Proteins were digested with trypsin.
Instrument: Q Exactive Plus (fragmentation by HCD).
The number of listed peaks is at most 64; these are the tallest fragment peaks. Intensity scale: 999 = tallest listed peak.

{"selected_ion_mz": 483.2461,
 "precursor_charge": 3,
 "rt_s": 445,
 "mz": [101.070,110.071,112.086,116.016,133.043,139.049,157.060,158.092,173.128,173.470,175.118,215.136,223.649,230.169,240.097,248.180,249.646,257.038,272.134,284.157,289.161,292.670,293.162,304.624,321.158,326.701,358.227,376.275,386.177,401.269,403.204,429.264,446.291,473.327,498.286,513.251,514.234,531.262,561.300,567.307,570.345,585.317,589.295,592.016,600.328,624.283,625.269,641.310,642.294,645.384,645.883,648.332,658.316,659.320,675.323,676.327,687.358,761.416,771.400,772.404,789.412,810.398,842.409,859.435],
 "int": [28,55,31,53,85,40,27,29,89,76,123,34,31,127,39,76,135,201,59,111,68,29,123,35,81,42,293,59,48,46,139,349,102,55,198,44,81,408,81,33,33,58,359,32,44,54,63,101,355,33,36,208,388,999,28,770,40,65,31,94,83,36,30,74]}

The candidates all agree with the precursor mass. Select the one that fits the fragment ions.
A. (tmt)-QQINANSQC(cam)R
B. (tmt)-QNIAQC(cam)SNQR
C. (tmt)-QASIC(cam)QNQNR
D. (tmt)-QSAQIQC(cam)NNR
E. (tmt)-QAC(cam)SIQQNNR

Choice E ((tmt)-QAC(cam)SIQQNNR).

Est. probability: 99%
Ions assigned: [(101.070, "Imm-Q"), (112.086, "Imm-R-17"), (133.043, "Imm-C(cam)"), (158.092, "y1-17"), (175.118, "y1"), (230.169, "intact tag"), (272.134, "y2-17"), (289.161, "y2"), (358.227, "b1"), (386.177, "y3-17"), (401.269, "a2"), (403.204, "y3"), (429.264, "b2"), (513.251, "y4-18"), (514.234, "y4-17"), (531.262, "y4"), (561.300, "a3"), (589.295, "b3"), (642.294, "y5-17"), (648.332, "a4"), (658.316, "b4-18"), (659.320, "y5"), (676.327, "b4"), (761.416, "a5"), (771.400, "b5-18"), (772.404, "y6"), (789.412, "b5"), (842.409, "y7-17"), (859.435, "y7")]